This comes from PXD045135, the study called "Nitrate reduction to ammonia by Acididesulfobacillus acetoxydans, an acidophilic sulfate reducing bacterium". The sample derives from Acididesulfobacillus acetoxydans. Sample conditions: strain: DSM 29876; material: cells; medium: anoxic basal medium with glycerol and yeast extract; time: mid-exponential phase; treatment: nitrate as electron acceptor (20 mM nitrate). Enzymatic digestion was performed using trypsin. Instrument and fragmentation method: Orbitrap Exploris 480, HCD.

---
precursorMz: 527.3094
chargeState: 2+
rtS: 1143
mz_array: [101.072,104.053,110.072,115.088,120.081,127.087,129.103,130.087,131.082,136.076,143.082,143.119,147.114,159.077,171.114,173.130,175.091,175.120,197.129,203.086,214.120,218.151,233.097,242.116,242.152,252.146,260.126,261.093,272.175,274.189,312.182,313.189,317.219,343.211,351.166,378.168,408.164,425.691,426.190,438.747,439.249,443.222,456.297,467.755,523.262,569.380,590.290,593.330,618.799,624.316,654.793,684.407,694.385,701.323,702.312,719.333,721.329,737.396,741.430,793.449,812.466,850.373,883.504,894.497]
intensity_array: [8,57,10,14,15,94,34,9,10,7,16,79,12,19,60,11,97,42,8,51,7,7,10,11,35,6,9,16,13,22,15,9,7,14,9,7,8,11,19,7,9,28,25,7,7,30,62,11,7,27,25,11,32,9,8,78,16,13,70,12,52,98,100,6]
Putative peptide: AVAAGDILAPR [99%]
Chemical formula: C46H80N14O14
Calculated monoisotopic mass: 1052.5978 Da
Matched intensity: 33%
Bond coverage: 9 of 10
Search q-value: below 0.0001
Protein: Small ribosomal subunit biogenesis GTPase RsgA (rsgA, A0A8S0X0T0)
Position in protein: 262-272
Protein's organism: Acididesulfobacillus acetoxydans
Measured neutral mass: 1052.604 Da
Order not fixed by the main ion series: A1-V2
Annotated peaks:
143.119 a2
171.114 b2
175.120 y1
242.152 b3
272.175 y2
313.189 b4
343.211 y3
456.297 y4
569.380 y5
684.407 y6
741.430 y7
812.466 y8
883.504 y9
Further peaks fit a co-eluting peptide: AMMEFMHR/2 at m/z 526.73, with b2 203.086, y2 312.182, y3 443.222, y4 590.290, y5 719.333, y6 850.373